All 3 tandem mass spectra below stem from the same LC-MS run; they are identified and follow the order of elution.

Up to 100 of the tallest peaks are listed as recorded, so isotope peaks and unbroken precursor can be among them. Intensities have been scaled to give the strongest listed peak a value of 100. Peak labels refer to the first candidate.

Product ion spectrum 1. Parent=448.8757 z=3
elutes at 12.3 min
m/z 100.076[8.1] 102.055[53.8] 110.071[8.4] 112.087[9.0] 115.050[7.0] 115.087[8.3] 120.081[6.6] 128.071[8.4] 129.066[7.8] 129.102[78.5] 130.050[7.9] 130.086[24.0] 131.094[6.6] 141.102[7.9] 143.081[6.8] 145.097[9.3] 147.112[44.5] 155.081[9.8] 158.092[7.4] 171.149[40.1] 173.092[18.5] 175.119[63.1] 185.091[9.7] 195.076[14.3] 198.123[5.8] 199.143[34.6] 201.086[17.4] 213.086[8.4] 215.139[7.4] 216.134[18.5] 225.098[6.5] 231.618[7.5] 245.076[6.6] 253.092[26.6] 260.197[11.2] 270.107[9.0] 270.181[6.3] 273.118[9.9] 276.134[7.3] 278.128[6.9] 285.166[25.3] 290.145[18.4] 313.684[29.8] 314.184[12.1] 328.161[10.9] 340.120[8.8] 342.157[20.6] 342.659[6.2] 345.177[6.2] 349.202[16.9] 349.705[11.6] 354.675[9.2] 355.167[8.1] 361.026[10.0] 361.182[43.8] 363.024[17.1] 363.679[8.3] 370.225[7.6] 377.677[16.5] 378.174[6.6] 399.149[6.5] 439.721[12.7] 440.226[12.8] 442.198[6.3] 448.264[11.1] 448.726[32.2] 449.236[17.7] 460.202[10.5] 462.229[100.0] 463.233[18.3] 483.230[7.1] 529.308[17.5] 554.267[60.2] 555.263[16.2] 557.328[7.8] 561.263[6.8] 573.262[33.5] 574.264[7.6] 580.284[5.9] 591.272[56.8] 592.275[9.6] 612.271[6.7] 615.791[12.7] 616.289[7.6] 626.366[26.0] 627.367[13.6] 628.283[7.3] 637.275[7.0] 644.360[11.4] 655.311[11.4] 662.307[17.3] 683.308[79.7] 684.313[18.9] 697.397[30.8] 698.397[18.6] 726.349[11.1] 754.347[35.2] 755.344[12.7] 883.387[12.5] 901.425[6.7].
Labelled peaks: y1 +R (175.119) | y2 +D (290.145) | y3 +A (361.182) | y4 +T (462.229) | y4++ (231.618) | y5 +E (591.272) | y6 +A (662.307) | b2 +AG (129.066) | b3 +R (285.166) | b6 +PGD (554.267) | b7 +E (683.308) | b7++ (342.157) | b8 +A (754.347) | b8++ (377.677) | b9 +E (883.387) | b9++ (442.198) | y1-NH3 (158.092) | y2-NH3 (273.118) | y5-H2O (573.262) | y12-H2O++ (628.283) | a7 (655.311) | a8 (726.349) | int. TA-CO (145.097) | int. PG (155.081) | int. TA (173.092) | int. EA (201.086) | int. DE (245.076) | int. PGD (270.107) | int. PGDE (399.149) | E immonium (102.055) | R-NH3 immonium (112.087) | b7++ isotope (342.659) | y4 isotope (463.233) | y5-H2O isotope (574.264) | y5 isotope (592.275) | b7 isotope (684.313) | b8 isotope (755.344)
Top candidate: AGRPGDEAETADR [confident, 99%]

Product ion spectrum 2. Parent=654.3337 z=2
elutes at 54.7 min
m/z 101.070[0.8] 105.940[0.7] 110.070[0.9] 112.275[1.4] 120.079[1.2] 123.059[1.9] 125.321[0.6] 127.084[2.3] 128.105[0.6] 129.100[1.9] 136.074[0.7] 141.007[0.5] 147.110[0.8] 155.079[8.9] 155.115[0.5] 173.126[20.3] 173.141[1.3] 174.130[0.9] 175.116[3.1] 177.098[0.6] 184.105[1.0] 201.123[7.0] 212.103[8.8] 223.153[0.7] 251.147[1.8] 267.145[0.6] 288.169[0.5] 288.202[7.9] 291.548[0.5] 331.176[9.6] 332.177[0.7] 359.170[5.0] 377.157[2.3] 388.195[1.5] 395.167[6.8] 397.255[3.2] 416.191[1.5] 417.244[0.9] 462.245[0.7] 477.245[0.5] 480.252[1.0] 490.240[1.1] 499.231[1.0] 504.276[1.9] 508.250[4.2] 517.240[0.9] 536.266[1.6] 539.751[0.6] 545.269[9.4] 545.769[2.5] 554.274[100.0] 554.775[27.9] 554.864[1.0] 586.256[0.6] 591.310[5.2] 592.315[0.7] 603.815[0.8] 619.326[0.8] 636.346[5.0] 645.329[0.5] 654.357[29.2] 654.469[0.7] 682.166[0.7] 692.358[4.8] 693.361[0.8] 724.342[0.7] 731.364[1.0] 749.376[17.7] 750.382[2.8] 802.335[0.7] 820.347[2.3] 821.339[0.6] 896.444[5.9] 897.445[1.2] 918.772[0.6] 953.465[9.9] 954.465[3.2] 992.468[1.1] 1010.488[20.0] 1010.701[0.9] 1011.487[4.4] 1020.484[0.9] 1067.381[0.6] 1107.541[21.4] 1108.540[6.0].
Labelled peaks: y2 +IR (288.202) | y3 +E (417.244) | y4 +S (504.276) | y5 +S (591.310) | y6 +T (692.358) | y7 +G (749.376) | y8 +F (896.444) | y9 +G (953.465) | y10 +G (1010.488) | y11 +P (1107.541) | y11++ (554.274) | b2 +TV (201.123) | y7-H2O (731.364) | y10-H2O (992.468) | y11-H2O++ (545.269) | a2 (173.126) | prec-H2O++ (645.329) | int. PGG (212.103) | int. PGGF (359.170) | int. PGGFG (416.191) | int. PGGFGT (517.240) | F immonium (120.079) | a2 isotope (174.130) | y11-H2O++ isotope (545.769) | y11++ isotope (554.775) | y5 isotope (592.315) | y6 isotope (693.361) | y7 isotope (750.382) | y8 isotope (897.445) | y9 isotope (954.465) | y10 isotope (1011.487) | y11 isotope (1108.540)
Top candidate: TVPGGFGTSSEIR [confident, 99%]

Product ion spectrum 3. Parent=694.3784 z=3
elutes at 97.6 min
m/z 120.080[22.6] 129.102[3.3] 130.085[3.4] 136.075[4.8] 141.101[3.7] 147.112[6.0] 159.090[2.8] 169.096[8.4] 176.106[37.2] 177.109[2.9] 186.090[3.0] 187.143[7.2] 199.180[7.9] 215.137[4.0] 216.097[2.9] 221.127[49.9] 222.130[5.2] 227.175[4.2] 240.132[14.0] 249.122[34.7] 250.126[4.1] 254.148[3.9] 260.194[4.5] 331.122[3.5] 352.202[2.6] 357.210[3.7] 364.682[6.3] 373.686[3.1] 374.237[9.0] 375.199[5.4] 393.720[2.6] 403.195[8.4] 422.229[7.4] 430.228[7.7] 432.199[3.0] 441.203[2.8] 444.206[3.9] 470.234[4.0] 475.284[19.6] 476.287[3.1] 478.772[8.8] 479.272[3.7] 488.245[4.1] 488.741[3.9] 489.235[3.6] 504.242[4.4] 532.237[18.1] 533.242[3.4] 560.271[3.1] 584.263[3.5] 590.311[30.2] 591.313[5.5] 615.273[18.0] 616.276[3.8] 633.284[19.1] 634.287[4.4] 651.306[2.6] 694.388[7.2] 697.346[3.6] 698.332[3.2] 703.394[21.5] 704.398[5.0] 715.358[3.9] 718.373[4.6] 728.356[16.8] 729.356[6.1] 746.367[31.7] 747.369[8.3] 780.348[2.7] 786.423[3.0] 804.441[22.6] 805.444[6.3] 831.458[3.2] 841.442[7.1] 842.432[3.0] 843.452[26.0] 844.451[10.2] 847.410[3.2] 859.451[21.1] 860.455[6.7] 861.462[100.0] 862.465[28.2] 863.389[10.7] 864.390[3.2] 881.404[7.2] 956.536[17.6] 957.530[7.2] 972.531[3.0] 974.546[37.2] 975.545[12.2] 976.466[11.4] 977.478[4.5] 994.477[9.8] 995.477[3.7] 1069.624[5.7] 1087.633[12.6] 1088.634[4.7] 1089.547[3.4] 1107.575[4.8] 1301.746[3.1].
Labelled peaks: y1 +K (147.112) | y2 +L (260.194) | y3 +N (374.237) | y4 +T (475.284) | y5 +D (590.311) | y6 +I (703.394) | y6++ (352.202) | y7 +T (804.441) | y8 +G (861.462) | y9 +L (974.546) | y10 +L (1087.633) | y12 +TL (1301.746) | b2 +FT (249.122) | b5 +PAA (488.245) | b6 +Y (651.306) | b7 +E (780.348) | b8 +T (881.404) | b9 +L (994.477) | b10 +L (1107.575) | y1-H2O (129.102) | y1-NH3 (130.085) | y3-NH3 (357.210) | y7-H2O (786.423) | y7-H2O++ (393.720) | y8-H2O (843.452) | y8-H2O++ (422.229) | y9-H2O (956.536) | y9-H2O++ (478.772) | y10-H2O (1069.624) | y16-H2O++ (859.451) | b5-H2O (470.234) | b8-H2O (863.389) | b9-H2O (976.466) | b10-H2O (1089.547) | a2 (221.127) | int. PA-CO (141.101) | int. PA (169.096) | int. TL-CO (187.143) | int. LL-CO (199.180) | int. TL (215.137) | int. TN (216.097) | int. LL (227.175) | int. PAA (240.132) | int. DTN (331.122) | int. PAAY (403.195) | int. IDTN (444.206) | int. PAAYE (532.237) | int. PAAYET (633.284) | F immonium (120.080) | Y immonium (136.075) | a2 isotope (222.130) | b2 isotope (250.126) | y4 isotope (476.287) | y9-H2O++ isotope (479.272) | int. PAAYE isotope (533.242) | y5 isotope (591.313) | int. PAAYET isotope (634.287) | y6 isotope (704.398) | y7 isotope (805.444) | y8-H2O isotope (844.451) | y8 isotope (862.465) | b8-H2O isotope (864.390) | y9-H2O isotope (957.530) | y9 isotope (975.545) | b9-H2O isotope (977.478) | b9 isotope (995.477) | y10 isotope (1088.634)
Top candidate: FTPAAYETLLLGTIDTNLK [confident, 99%]

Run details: The material is from Marchantia polymorpha. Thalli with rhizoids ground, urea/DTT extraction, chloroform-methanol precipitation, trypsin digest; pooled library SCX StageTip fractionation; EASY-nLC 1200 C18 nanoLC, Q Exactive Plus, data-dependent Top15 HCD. The digestion used trypsin. Acquisition details: instrument Q Exactive Plus, fragmentation HCD.